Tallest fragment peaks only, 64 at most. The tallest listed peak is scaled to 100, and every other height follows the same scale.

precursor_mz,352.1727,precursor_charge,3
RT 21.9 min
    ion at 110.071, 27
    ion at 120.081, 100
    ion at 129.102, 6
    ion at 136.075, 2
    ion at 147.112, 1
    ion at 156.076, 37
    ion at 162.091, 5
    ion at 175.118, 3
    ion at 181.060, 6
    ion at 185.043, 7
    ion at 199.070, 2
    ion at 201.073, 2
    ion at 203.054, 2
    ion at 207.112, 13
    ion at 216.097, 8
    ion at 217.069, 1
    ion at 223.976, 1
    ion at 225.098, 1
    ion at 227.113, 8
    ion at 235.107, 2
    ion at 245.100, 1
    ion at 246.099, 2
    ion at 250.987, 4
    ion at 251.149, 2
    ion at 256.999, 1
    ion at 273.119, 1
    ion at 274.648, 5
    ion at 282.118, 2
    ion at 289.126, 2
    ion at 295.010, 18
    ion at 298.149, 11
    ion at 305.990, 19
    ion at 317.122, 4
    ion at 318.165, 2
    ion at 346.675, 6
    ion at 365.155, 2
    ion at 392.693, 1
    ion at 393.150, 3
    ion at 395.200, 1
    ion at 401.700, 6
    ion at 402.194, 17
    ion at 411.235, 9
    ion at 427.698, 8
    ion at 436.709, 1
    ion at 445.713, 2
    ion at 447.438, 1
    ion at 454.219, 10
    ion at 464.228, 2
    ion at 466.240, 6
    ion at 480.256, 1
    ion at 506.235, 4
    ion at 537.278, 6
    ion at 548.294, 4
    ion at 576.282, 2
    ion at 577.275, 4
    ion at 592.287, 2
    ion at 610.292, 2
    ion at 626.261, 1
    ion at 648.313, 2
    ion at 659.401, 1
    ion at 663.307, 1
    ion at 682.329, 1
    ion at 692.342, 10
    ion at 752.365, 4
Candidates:
1. FSQGSHLAAH (99%)
Calculated mass: 1053.4992 Da | Error: -2.8 ppm | Intensity explained: 67% | Cleavages seen: 9 of 9 | Order not fixed by the main ion series: none
Ion assignments:
110.071 H immonium
120.081 F immonium
156.076 y1
207.112 a2
216.097 internal-SQ
225.098 internal-SH
227.113 y2
235.107 b2
251.149 internal-HL
273.119 internal-SQG
274.648 y5^2+
282.118 internal-GSH
298.149 y3
318.165 y6^2+
346.675 y7^2+
395.200 internal-GSHL
401.700 y8-H2O^2+
402.194 y8-NH3^2+
411.235 y4
445.713 y9-NH3^2+
454.219 y9^2+
548.294 y5
626.261 b6-H2O
692.342 y7

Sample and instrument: The biological material was derived from Homo sapiens. Fragmentation: HCD.